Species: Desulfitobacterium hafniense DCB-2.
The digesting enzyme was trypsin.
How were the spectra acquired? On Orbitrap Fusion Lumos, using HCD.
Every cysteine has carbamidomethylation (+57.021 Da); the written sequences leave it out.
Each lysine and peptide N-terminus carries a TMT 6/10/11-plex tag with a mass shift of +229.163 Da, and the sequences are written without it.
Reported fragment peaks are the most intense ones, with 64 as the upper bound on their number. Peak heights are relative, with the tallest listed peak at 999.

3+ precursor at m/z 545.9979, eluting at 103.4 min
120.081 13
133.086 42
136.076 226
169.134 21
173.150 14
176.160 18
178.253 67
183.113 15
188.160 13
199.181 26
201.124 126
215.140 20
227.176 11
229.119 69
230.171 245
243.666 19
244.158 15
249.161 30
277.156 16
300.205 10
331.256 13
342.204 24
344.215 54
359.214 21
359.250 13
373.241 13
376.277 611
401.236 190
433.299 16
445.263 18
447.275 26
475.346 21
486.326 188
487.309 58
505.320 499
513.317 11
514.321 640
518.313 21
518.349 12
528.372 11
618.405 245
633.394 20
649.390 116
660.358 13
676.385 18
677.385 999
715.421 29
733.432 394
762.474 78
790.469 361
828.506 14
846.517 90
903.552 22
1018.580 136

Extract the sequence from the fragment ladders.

Converting the precursor at m/z 545.9979 (3+) to neutral mass gives 1634.972 Da.

y series read C-terminus first; origin at water plus a proton (19.018):
y1 376.277: +357.259 = K(+229.16)
y2 505.320: +129.043 = a mass that would fit E
y3 618.405: +113.085 = L/I
y4 733.432: +115.027 = D
y5 846.517: +113.085 = L/I
Delta (MH+ - last y): 789.46 = a stretch that the mass alone does not identify

The b-ion series, read from the N-terminus, with a start of 1.007 (one proton):
b1 344.215: +343.208 = N with the terminal +229.16
b2 401.236: +57.021 = G
b3 514.321: +113.085 = L/I
b4 677.385: +163.064 = Y
b5 790.469: +113.084 = L/I
b6 903.552: +113.083 = L/I
b7 1018.580: +115.028 = D
(MH+ - H2O) less the final b ion: 599.39 = a stretch that the mass alone does not identify

These singly charged ions give only part of the sequence: NGLYLLDL{129.043}K. L = Leu or Ile.

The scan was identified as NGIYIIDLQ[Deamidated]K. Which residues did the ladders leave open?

Gap 129.043 -> Q[Deamidated] (129.043)
Calculated mass 1634.965 Da; observed 1634.972 Da.

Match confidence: 99%
Peak assignments: 136.076 (imm Y), 199.181 (internal-II-CO), 201.124 (internal-ID-CO), 227.176 (internal-II), 229.119 (internal-ID), 230.171 (cleaved tag), 249.161 (internal-IY-CO), 277.156 (internal-IY), 342.204 (internal-IID), 344.215 (b1), 359.250 (y1-NH3), 373.241 (a2), 376.277 (y1), 401.236 (b2), 486.326 (a3), 487.309 (y2-H2O), 505.320 (y2), 514.321 (b3), 618.405 (y3), 649.390 (a4), 660.358 (b4-NH3), 677.385 (b4), 715.421 (y4-H2O), 733.432 (y4), 762.474 (a5), 790.469 (b5), 828.506 (y5-H2O), 846.517 (y5), 903.552 (b6), 1018.580 (b7)